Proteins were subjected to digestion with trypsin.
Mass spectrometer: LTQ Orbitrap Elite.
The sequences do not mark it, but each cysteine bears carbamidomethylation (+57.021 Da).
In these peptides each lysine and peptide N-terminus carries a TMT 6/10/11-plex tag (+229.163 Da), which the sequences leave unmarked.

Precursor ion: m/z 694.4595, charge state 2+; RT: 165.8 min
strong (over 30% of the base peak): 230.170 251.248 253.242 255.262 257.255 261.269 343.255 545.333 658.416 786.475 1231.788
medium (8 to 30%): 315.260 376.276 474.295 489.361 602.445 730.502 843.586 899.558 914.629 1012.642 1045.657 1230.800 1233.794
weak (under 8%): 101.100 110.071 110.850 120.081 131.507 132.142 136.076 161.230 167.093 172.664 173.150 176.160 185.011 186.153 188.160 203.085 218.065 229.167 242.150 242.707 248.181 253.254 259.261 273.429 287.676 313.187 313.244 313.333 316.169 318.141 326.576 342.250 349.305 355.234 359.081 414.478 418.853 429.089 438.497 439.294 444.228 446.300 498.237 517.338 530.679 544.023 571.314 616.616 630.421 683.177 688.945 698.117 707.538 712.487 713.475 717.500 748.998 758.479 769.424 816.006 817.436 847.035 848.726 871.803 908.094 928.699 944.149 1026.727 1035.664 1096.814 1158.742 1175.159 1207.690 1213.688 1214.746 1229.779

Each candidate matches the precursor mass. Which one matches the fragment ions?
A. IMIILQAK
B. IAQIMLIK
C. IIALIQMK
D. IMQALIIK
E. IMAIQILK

E = IMAIQILK. Ion types: b and y; matched: 6 for A, 8 for B, 4 for C, 10 for D and 14 for E.

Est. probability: 0.99
What each peak is: 376.276 = y1; 489.361 = y2; 602.445 = y3; 730.502 = y4; 843.586 = y5; 914.629 = y6; 1045.657 = y7; 343.255 = b1; 474.295 = b2; 545.333 = b3; 658.416 = b4; 786.475 = b5; 899.558 = b6; 1012.642 = b7; 712.487 = y4-H2O; 713.475 = y4-NH3; 315.260 = a1; 446.300 = a2; 517.338 = a3; 630.421 = a4; 758.479 = a5; 313.187 = AIQ internal; 316.169 = MAI internal; 355.234 = IQI internal; 444.228 = MAIQ internal; 230.170 = intact tag